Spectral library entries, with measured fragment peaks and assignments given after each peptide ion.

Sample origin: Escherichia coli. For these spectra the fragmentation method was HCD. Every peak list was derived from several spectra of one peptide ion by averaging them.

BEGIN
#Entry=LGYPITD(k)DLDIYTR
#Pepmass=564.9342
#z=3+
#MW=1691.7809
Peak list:
928.581   6%
927.593   9%
869.330   6%
814.504   12%
797.346   10%
780.421   10% (y6)
768.330   6%
701.419   13%
682.324   6%
668.335   9% (y5 iso1)
667.340   31% (y5)
658.278   7%
656.305   6%
650.312   8% (y5-NH3)
636.282   9%
630.379   8%
571.240   25%
559.347   6%
555.312   7%
552.314   47% (y4)
535.243   5%
514.696   5%
499.727   7%
457.184   94%
448.179   9%
446.261   8%
443.186   5%
442.230   11%
439.229   43% (y3)
435.170   9%
421.191   69%
399.671   43%
399.181   9%
377.655   5%
371.193   10%
363.678   26%
341.664   9%
331.233   7%
313.186   12%
300.155   12%
276.166   13% (y2)
265.118   5%
259.140   16% (y2-NH3)
256.166   6%
211.144   7%
201.123   10%
200.103   62%
199.180   6%
193.097   11%
185.129   6%
183.149   21%
183.076   24%
175.119   41% (y1)
172.107   6%
171.113   8% (b2)
166.050   6%
158.093   9% (y1-NH3)
147.113   10%
143.118   6% (a2)
136.076   100% (immonium Y)
129.102   7%
120.081   9%
112.087   6% (immonium R-NH3)
110.071   6%
END
P(correct): 99%

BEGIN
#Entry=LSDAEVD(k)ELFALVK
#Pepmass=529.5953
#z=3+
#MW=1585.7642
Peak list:
1200.520   20%
1071.552   17% (y9)
1053.534   20% (y9-H2O)
972.471   27% (y8)
954.463   25% (y8-H2O)
937.437   29%
897.320   16% (b8)
857.447   23%
839.436   26%
737.343   44% (y13++)
728.340   20% (y13-H2O++)
693.831   23% (y12++)
685.321   16% (y12-NH3++)
673.295   40%
655.188   35%
650.300   18%
636.314   52% (y11++)
629.783   16%
627.308   32% (y11-H2O++)
614.756   26%
600.756   27%
591.790   16% (y10-H2O++)
583.207   16%
572.268   43%
558.214   32%
557.189   16%
549.266   16%
536.275   38% (y9++)
527.760   18% (y9-NH3++)
527.270   26% (y9-H2O++)
486.741   23% (y8++)
478.229   22% (y8-NH3++)
477.735   18% (y8-H2O++)
472.227   21%
449.162   29%
435.165   20%
430.305   18% (y4)
429.227   17%
420.220   32%
403.146   24% (int. SDAE)
384.640   49%
338.183   21%
316.115   19% (int. DAE)
274.103   52% (int. SDA)
246.182   49% (y2)
219.113   19% (int. FA)
203.067   69% (int. SD)
201.124   38% (b2)
201.087   34% (int. AE)
187.072   28% (int. DA)
185.129   16% (int. AL)
175.119   48%
175.072   22% (int. SD-CO)
173.129   67% (a2)
159.077   27% (int. DA-CO)
157.134   16% (int. AL-CO)
157.061   21%
147.113   100% (y1)
136.076   49%
130.086   87% (y1-NH3)
129.102   78% (y1-H2O)
120.081   67% (immonium F)
110.072   22%
102.055   29% (immonium E)
END
P(correct): 99%

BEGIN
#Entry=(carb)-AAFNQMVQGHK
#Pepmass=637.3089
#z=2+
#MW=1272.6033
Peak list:
1159.565   5% (y10)
1088.529   14% (y9)
1071.500   5% (y9-NH3)
952.431   5%
941.461   46% (y8)
924.435   15% (y8-NH3)
906.423   6%
827.419   19% (y7)
810.392   18% (y7-NH3)
809.405   5%
699.360   36% (y6)
620.312   4%
619.324   6%
609.284   6%
580.287   5% (y10++)
578.302   5%
575.258   7% (b5)
568.320   29% (y5)
544.768   9% (y9++)
536.256   7% (y9-NH3++)
532.256   8%
524.247   43%
496.253   20%
471.234   9% (y8++)
469.252   23% (y4)
462.721   4% (y8-NH3++)
453.716   8%
452.224   10% (y4-NH3)
451.241   7% (y4-H2O)
425.177   36%
390.176   6% (int. FNQ)
374.149   5% (int. NQM)
373.150   5%
341.193   25% (y3)
338.146   5%
333.155   16% (b3)
305.161   7% (a3)
302.567   6%
301.187   5%
284.172   15% (y2)
267.108   11%
266.161   8% (y2-H2O)
262.118   16% (int. FN)
243.109   13% (int. NQ)
228.134   5% (int. VQ)
219.113   8% (int. AF)
217.097   4%
195.088   10% (int. GH)
191.118   15% (int. AF-CO)
186.087   57% (b2)
175.119   16%
171.113   5%
158.092   8% (a2)
147.113   22% (y1)
143.118   5%
143.081   6%
136.076   10%
130.087   12% (y1-NH3)
129.102   27% (y1-H2O)
120.081   100% (immonium F)
115.087   7%
115.051   43% (b1)
110.072   26% (immonium H)
101.071   7% (immonium Q)
END
P(correct): 99%

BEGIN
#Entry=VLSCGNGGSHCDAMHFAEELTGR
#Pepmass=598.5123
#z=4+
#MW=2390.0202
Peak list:
1231.436   8%
1118.352   28%
1101.340   7%
1100.368   7%
1059.530   11% (y9)
992.514   9%
987.307   13%
950.520   16%
922.468   85% (y8)
916.272   8%
866.304   5%
841.502   24%
801.787   6%
775.398   100% (y7)
763.992   19%
758.649   9%
758.304   14%
737.263   8%
726.298   50%
720.292   13%
714.618   5%
704.361   47% (y6)
701.743   12%
697.283   7%
687.745   8%
686.354   5% (y6-H2O)
684.750   10%
675.339   17%
670.753   10%
631.306   9%
628.210   25%
619.698   7%
619.206   6%
614.210   25%
605.700   8%
589.797   6%
575.318   27% (y5)
540.178   6%
530.267   26% (y9++)
446.275   20% (y4)
356.147   10%
341.221   5%
333.190   20% (y3)
288.205   14%
285.135   6% (int. HF)
262.120   7%
251.152   8%
245.131   9%
232.142   7% (y2)
227.104   10%
223.157   6%
217.136   16%
215.140   11% (int. LT)
213.161   21% (b2)
201.124   7% (int. LS)
199.181   5%
199.109   7%
197.130   6% (int. LT-H2O)
186.125   5%
185.166   82% (a2)
183.150   6%
177.104   11%
175.120   21% (y1)
173.129   6% (int. LS-CO)
END
P(correct): 99%